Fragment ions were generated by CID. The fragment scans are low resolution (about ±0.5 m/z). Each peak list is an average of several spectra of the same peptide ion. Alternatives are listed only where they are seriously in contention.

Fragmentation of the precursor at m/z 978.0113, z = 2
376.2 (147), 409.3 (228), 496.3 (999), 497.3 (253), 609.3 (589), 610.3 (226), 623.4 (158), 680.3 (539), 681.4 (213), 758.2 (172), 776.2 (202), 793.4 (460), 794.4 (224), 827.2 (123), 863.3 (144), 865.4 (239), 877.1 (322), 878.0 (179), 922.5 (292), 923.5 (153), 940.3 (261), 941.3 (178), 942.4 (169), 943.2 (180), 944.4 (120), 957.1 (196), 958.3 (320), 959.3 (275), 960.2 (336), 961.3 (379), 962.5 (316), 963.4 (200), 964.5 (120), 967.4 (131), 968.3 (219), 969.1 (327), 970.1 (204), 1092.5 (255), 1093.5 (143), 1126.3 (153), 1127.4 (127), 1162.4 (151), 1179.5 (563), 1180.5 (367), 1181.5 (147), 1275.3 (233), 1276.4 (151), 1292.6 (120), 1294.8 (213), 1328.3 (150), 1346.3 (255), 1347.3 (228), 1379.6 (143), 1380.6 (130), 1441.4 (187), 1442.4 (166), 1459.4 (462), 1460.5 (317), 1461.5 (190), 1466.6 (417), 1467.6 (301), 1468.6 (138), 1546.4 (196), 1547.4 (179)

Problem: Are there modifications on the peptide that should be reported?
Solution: Yes. Mods: oxidation on M1.

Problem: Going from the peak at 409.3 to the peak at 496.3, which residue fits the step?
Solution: Observed 87.0, residue mass 87.0, matched to serine (S).

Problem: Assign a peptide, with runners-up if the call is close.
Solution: M(+15.99)DLISSLSLGELALSFSR - firm

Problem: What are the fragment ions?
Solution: 496.3 = y4+, 609.3 = y5+, 1179.5 = y11+, 680.3 = y6+, 793.4 = y7+, 1466.6 = y14+, 1180.5 = y11+ M+1, 969.1 = p-H2O++, 1467.6 = y14+ M+1, 922.5 = y8+, 1092.5 = y10+, 497.3 = y4+ M+1, 409.3 = y3+, 610.3 = y5+ M+1, 794.4 = y7+ M+1, 681.4 = y6+ M+1, 776.2 = b7+, 758.2 = b7-H2O+, 923.5 = y8+ M+1, 1162.4 = b11+, 376.2 = b3+, 863.3 = b8+, 1093.5 = y10+ M+1, 1379.6 = y13+, 1380.6 = y13+ M+1, 1292.6 = y12+